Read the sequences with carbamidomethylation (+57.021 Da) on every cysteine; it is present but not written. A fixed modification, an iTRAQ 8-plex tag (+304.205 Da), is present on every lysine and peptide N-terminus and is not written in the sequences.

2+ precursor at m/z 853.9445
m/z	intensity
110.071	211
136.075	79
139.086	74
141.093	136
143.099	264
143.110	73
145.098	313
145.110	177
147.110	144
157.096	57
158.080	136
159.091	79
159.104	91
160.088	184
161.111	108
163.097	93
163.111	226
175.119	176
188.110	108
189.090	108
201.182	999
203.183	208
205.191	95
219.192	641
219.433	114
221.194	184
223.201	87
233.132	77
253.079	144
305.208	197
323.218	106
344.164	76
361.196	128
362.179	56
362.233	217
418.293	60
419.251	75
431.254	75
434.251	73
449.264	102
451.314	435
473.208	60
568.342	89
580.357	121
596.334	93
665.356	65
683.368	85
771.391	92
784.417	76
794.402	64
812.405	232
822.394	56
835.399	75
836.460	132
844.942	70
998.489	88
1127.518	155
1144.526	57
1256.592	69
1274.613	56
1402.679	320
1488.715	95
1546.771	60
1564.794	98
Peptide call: GSFSEWEEK (confidence 99%)
Mods: only the fixed ones
Molecular formula: C63[13C]14H115N17[15N]2O24
Calculated mass: 1705.8773 Da
Intensity explained: 22%
Protein match: Heat shock protein 67B2 (C7M84_023494, A0A3R7NCA0)
Neutral mass: 1705.874 Da
Matched peaks: 451.314 -> y1, 580.357 -> y2, 362.233 -> b1, 449.264 -> b2, 596.334 -> b3, 683.368 -> b4, 812.405 -> b5, 998.489 -> b6, 1127.518 -> b7, 1256.592 -> b8, 431.254 -> b2-H2O, 665.356 -> b4-H2O, 794.402 -> b5-H2O, 568.342 -> a3, 844.942 -> precursor-H2O^2+, 159.091 -> immonium W

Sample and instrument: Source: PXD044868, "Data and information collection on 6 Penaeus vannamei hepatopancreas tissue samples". The sample comes from Penaeus vannamei. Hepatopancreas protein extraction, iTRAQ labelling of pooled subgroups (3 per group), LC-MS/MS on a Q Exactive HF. Conditions of this sample: material: hepatopancreas; treatment: white spot syndrome virus infection; time: 12 h post infection. Enzyme used for proteolysis: trypsin. Acquisition was done on Q Exactive HF.